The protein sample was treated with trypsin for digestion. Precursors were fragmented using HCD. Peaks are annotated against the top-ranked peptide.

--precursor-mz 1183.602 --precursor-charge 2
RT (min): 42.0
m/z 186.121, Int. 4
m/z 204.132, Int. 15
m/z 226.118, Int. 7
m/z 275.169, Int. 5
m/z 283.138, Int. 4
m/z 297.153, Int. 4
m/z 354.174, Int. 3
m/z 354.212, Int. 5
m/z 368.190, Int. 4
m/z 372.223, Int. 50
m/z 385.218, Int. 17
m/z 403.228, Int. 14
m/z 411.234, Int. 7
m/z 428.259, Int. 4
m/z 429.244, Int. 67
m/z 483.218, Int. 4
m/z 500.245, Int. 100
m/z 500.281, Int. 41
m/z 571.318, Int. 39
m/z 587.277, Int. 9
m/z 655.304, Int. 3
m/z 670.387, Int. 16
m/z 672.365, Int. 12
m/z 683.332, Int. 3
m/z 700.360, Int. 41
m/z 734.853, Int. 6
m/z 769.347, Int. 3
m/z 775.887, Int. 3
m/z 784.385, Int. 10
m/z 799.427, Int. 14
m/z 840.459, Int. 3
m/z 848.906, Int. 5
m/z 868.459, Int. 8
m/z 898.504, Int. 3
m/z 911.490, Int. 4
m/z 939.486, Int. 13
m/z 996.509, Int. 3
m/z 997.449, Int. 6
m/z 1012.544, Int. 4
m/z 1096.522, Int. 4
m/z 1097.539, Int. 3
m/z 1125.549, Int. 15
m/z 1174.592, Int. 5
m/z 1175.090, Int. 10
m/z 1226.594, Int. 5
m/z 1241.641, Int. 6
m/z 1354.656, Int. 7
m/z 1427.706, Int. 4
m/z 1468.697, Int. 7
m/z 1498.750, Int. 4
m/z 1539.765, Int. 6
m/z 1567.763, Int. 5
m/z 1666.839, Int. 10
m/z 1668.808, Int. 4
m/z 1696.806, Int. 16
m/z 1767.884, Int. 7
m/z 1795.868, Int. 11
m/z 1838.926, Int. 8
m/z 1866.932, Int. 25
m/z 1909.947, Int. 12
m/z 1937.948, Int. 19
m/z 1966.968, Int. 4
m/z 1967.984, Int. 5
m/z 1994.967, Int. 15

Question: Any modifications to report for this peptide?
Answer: Reportable modification: yes; deamidation on N4.

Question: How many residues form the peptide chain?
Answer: The peptide has 24 residues.

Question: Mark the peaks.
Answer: 204.132 = y(2) | 275.169 = y(3) | 372.223 = y(4) | 429.244 = y(5) | 500.281 = y(6) | 571.318 = y(7) | 670.387 = y(8) | 799.427 = y(9) | 898.504 = y(10) | 1012.544 = y(11) | 1241.641 = y(13) | 1427.706 = y(15) | 1498.750 = y(16) | 1666.839 = y(18) | 385.218 = b(3) | 500.245 = b(4) | 587.277 = b(5) | 700.360 = b(6) | 939.486 = b(9) | 996.509 = b(10) | 1125.549 = b(11) | 1226.594 = b(12) | 1354.656 = b(13) | 1468.697 = b(14) | 734.853 = b(14)++ | 1567.763 = b(15) | 784.385 = b(15)++ | 1696.806 = b(16) | 848.906 = b(16)++ | 1795.868 = b(17) | 1937.948 = b(19) | 1994.967 = b(20) | 186.121 = y(2)-H2O | 354.212 = y(4)-H2O | 368.190 = b(3)-NH3 | 483.218 = b(4)-NH3 | 683.332 = b(6)-NH3 | 672.365 = a(6) | 911.490 = a(9) | 1539.765 = a(15) | 1668.808 = a(16) | 1767.884 = a(17) | 1909.947 = a(19) | 1966.968 = a(20) | 1174.592 = precursor-H2O++ | 1175.090 = precursor-NH3++ | 226.118 = internal AGP | 283.138 = internal GPAG | 297.153 = internal PAAG | 1967.984 = a(20) iso1

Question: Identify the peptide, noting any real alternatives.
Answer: RVEN(+0.98)SIPAAGETQNVEVAAGPAGK
Assignment confidence: 0.99
Other contenders: none found